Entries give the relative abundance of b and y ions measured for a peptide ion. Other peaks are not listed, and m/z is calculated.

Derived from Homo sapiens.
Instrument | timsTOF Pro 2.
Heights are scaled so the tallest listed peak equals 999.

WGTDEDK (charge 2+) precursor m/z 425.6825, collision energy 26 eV
```text
262.140 -- 125 [y(2)]
345.156 -- 227 [b(3)]
391.182 -- 294 [y(3)]
506.209 -- 261 [y(4)]
607.257 -- 449 [y(5)]
664.278 -- 999 [y(6)]
704.252 -- 53 [b(6)]
```

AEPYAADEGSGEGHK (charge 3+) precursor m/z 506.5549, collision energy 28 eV
```text
201.087 -- 244 [b(2)]
284.172 -- 294 [y(2)]
307.648 -- 355 [y(6)++]
341.193 -- 117 [y(3)]
458.194 -- 339 [y(9)++]
493.712 -- 278 [y(10)++]
527.257 -- 255 [y(5)]
529.231 -- 250 [y(11)++]
610.763 -- 244 [y(12)++]
614.289 -- 555 [y(6)]
659.289 -- 999 [y(13)++]
671.311 -- 322 [y(7)]
800.353 -- 194 [y(8)]
915.380 -- 233 [y(9)]
986.417 -- 61 [y(10)]
1057.454 -- 366 [y(11)]
```

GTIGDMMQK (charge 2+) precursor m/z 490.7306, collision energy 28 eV
```text
275.171 -- 172 [y(2)]
329.182 -- 140 [b(4)]
406.212 -- 191 [y(3)]
444.209 -- 92 [b(5)]
537.252 -- 92 [y(4)]
652.279 -- 115 [y(5)]
706.290 -- 38 [b(7)]
709.301 -- 999 [y(6)]
822.385 -- 239 [y(7)]
834.348 -- 32 [b(8)]
```